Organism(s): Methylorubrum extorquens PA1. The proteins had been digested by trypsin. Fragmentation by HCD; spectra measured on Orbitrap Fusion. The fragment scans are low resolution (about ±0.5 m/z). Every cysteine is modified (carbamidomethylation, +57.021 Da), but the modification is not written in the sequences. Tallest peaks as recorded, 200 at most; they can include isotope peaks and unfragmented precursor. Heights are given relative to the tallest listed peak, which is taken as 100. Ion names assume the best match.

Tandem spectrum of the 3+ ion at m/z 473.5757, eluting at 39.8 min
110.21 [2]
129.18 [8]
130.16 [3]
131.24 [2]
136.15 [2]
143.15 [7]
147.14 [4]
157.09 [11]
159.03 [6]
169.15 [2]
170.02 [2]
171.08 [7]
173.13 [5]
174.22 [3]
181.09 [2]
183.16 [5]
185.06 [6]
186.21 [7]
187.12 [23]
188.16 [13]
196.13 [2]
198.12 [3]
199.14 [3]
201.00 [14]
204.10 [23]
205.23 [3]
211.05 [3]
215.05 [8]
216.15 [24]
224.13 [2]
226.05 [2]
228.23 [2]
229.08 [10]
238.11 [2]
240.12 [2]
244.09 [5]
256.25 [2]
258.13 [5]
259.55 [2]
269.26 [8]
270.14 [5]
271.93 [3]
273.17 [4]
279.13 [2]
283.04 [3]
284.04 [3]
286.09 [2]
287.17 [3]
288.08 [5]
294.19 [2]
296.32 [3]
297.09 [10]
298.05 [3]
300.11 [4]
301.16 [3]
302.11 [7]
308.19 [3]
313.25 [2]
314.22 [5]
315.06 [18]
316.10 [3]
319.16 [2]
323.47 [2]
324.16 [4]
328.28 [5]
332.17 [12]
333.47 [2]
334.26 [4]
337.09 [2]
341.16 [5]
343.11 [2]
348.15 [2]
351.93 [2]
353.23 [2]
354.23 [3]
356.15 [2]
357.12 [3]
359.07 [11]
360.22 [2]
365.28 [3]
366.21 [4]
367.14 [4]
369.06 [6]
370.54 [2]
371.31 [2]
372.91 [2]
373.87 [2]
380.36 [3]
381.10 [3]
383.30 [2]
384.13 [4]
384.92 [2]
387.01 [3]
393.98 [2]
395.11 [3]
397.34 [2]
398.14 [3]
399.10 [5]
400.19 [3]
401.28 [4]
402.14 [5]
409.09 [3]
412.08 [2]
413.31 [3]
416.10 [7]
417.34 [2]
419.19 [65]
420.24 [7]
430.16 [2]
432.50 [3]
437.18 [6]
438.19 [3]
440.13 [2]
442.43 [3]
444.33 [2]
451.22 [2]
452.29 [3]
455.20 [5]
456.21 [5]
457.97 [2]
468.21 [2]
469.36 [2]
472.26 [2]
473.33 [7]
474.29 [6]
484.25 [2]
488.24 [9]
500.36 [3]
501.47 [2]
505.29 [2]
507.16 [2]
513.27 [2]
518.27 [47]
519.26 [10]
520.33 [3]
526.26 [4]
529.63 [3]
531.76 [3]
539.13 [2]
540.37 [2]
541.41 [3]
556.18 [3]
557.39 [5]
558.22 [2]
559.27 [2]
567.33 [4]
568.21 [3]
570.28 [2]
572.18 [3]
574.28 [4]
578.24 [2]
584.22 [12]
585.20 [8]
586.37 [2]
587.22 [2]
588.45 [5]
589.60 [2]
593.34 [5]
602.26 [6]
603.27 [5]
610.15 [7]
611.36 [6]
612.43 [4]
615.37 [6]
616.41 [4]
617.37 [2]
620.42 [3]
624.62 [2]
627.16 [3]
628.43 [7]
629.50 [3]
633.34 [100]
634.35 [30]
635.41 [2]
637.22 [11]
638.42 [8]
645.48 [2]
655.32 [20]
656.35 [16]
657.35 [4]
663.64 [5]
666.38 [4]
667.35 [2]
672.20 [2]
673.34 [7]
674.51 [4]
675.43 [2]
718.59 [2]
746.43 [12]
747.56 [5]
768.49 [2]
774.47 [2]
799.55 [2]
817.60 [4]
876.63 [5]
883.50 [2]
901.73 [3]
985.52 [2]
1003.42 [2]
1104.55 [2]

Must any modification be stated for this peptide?
No, none.

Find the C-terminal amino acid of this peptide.
The residue is lysine (K).

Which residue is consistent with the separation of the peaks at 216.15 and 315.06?
The peaks are 98.91 apart, matching valine (V) with residue mass 99.07.

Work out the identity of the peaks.
147.14: y1+
187.12: y2-NH3+
204.10: y2+
216.15: b2+
287.17: a3+
297.09: b3-H2O+
315.06: b3+
332.17: y3+
419.19: y4+
420.24: y4+ isotope
518.27: y5+
519.26: y5+ isotope
584.22: b6-H2O+
633.34: y6+
634.35: y6+ isotope
637.22: b13++
655.32: b7-H2O+
673.34: b7+
746.43: y7+
747.56: y7+ isotope
1104.55: y11+

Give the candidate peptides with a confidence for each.
NTVTGEALDVSQGK [0.99]

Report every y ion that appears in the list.
y1, y2, y3, y4, y5, y6, y7 and y11.